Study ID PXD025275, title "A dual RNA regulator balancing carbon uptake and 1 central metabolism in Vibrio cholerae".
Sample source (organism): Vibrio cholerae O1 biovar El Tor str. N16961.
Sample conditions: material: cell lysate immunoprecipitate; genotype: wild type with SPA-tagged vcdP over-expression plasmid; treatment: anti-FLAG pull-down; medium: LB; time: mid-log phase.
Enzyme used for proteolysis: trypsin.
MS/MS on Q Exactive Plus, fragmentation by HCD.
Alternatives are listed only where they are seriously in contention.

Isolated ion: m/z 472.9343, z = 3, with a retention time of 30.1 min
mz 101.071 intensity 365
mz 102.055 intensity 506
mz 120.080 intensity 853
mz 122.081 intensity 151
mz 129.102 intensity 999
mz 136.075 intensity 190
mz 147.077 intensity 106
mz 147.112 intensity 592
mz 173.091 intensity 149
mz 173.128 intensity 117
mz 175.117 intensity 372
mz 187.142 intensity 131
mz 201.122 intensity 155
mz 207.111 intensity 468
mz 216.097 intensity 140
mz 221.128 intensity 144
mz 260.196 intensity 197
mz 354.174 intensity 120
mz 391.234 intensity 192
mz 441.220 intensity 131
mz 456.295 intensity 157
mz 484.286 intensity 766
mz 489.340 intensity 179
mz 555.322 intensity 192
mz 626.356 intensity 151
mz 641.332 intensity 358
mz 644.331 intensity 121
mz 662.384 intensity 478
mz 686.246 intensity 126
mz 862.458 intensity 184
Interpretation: KAGNIAAEGTIMIK
Estimated probability: 99%
Could also be: none in contention
Modifications: none
Formula: C61H109N17O19S
Theoretical neutral mass: 1415.7806 Da
Share of listed intensity explained: 60%
Bond coverage: 7 of 13
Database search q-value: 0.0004
Observed mass: 1415.781 Da
Residues whose order the peaks leave open: K1-I5, G9-I11
Labelled peaks: 102.055 (Imm-E) | 120.080 (b3-18^2+) | 129.102 (y1-18) | 147.112 (y1) | 260.196 (y2) | 354.174 (b4-17) | 391.234 (y3) | 484.286 (b5) | 555.322 (b6) | 626.356 (b7) | 662.384 (y6) | 862.458 (y8)